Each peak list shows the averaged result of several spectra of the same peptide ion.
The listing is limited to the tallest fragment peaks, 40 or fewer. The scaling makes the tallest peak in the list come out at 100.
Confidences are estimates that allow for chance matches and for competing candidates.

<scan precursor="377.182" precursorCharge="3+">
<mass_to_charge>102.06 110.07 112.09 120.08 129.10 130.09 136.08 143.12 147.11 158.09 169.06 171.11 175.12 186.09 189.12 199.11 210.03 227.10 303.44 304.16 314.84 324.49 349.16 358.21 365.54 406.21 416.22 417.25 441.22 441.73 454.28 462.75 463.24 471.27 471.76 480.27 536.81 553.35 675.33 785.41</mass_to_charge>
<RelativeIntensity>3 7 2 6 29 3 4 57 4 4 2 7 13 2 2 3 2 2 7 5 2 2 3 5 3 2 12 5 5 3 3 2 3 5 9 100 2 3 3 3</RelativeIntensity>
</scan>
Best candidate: NADEM[Oxidation]VAHVK
Certainty: 0.90
Calculated mass: 1128.5234 Da
Intensity explained: 18%
Cleavages seen: 4 of 9
Residues whose order the peaks leave open: N1-A2, D3-M5, A7-V9
Fragment ions: {"147.11": "y1", "454.28": "y4", "553.35": "y5", "186.09": "b2", "129.10": "y1-H2O", "130.09": "y1-NH3", "406.21": "y7-H2O(2+)", "169.06": "b2-NH3", "158.09": "a2", "102.06": "immonium E", "110.07": "immonium H"}

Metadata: Sample from Escherichia coli. Dissociation method: HCD.